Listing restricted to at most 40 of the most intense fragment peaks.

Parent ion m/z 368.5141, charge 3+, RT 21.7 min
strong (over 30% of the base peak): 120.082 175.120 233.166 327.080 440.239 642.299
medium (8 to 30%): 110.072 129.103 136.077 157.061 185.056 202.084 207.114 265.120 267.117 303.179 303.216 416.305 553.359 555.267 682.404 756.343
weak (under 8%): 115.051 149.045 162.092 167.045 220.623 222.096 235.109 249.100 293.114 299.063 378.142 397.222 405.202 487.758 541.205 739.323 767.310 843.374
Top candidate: LFSNSDHQR
Assignment confidence: 0.99
PTMs: none; Molecular formula: C46H70N16O16; Precursor error: +4.4 ppm; Measured neutral mass: 1102.520 Da; Order not shown by the fragments: L1-F2
Fragment annotation: imm. H = 110.07 | imm. F = 120.08 | y1 = 175.12 | int(SN) = 202.08 | int(FS-CO) = 207.11 | y3^2+ = 220.62 | a2 = 233.17 | int(FS) = 235.11 | y2 = 303.18 | y3 = 440.24 | y4 = 555.27 | y5 = 642.30 | y6-NH3 = 739.32 | y6 = 756.34 | y7 = 843.37

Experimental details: Sample from Homo sapiens. Method used for fragmentation: HCD.